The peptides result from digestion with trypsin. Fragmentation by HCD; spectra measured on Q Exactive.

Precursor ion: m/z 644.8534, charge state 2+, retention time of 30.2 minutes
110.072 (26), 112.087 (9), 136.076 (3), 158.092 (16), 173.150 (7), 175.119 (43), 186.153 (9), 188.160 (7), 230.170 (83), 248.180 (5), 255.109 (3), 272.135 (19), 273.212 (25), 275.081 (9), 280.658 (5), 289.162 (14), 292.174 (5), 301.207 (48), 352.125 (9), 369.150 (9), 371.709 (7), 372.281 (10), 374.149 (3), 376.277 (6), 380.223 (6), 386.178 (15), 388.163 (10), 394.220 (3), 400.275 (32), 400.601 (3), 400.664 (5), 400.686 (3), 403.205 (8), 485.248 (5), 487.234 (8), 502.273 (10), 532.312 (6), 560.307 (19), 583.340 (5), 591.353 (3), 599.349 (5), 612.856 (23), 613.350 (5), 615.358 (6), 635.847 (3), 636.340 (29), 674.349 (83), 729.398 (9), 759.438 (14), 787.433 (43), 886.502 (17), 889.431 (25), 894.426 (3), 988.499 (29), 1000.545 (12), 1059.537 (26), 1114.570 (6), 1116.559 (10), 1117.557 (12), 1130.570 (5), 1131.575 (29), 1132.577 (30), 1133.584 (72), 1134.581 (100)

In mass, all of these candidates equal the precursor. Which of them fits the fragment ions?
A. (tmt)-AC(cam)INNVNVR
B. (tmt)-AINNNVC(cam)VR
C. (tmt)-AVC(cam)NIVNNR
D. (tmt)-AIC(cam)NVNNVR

C, which is (tmt)-AVC(cam)NIVNNR. b and y ions with a match: 4 for A, 4 for B, 15 for C and 6 for D.

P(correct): 0.99
Peak labels: 674.349 -> b4, 230.170 -> tag ion, 301.207 -> b1, 175.119 -> y1, 787.433 -> b5, 400.275 -> b2, 988.499 -> y8, 636.340 -> parent-17(2+), 889.431 -> y7, 273.212 -> a1, 560.307 -> b3, 272.135 -> y2-17, 886.502 -> b6, 158.092 -> y1-17, 386.178 -> y3-17, 759.438 -> a5, 289.162 -> y2, 1000.545 -> b7, 372.281 -> a2, 388.163 -> int(C(cam)NI), 502.273 -> y4, 275.081 -> int(C(cam)N), 729.398 -> y6, 112.087 -> immonium R-17, 403.205 -> y3, 487.234 -> int(VC(cam)NI), 532.312 -> a3, 615.358 -> y5, 485.248 -> y4-17, 374.149 -> int(VC(cam)N), 635.847 -> parent-18(2+)